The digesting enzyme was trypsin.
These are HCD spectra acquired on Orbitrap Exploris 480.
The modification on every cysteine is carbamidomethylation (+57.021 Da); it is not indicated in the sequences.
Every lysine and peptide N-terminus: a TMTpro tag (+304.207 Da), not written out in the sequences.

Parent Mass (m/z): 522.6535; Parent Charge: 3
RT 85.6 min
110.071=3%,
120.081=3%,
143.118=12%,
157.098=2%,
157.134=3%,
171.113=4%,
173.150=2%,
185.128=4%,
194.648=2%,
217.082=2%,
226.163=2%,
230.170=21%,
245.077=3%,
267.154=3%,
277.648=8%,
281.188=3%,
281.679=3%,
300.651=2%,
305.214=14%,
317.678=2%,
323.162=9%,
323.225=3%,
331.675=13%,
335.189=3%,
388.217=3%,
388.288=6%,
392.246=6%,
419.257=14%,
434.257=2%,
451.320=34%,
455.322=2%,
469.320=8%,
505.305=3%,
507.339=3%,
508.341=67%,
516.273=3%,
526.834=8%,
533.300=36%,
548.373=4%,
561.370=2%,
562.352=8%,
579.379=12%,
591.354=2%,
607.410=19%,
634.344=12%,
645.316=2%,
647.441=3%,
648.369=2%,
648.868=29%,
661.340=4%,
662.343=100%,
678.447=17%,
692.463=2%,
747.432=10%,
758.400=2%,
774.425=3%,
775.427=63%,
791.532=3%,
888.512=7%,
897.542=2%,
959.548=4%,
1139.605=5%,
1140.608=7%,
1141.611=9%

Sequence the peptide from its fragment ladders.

The precursor at m/z 522.6535 with charge 3+ has a neutral mass of 1564.939 Da.

For the y series, read from the C-terminus and start from water plus a proton (19.018):
y1 451.320: +432.302 = K(+304.21)
y2 508.341: +57.021 = G
y3 607.410: +99.069 = V
y4 678.447: +71.037 = A
y5 791.532: +113.085 = L/I
The gap from the last y ion to the whole peptide (MH+) is 774.41, which corresponds to a stretch of undetermined residues

b fragments, read from the N-terminus, starting with one proton (1.007):
b1 419.257: +418.250 = N with the terminal +304.21
b2 533.300: +114.043 = N
b3 662.343: +129.043 = E
b4 775.427: +113.084 = L/I
b5 888.512: +113.085 = L/I
b6 959.548: +71.036 = A
MH+ less water exceeds the last b ion by 588.39, corresponding to a gap that could be K(+304.21) + R

Sequence matched: NNELIAVGK (theoretical mass 1564.943 Da). The mass differences alone cannot distinguish L from I.

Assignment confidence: secure
Peak labels: int AV-CO = 143.118, int VG = 157.098, int IA-CO = 157.134, int AV = 171.113, int IA = 185.128, y1²⁺ = 226.163, whole tag = 305.214, b1 = 419.257, y1 = 451.320, a2 = 505.305, y2 = 508.341, b2-NH3 = 516.273, b2 = 533.300, y3 = 607.410, a3 = 634.344, b3-NH3 = 645.316, b3 = 662.343, y4 = 678.447, a4 = 747.432, b4-NH3 = 758.400, b4 = 775.427, y5 = 791.532, b5 = 888.512, b6 = 959.548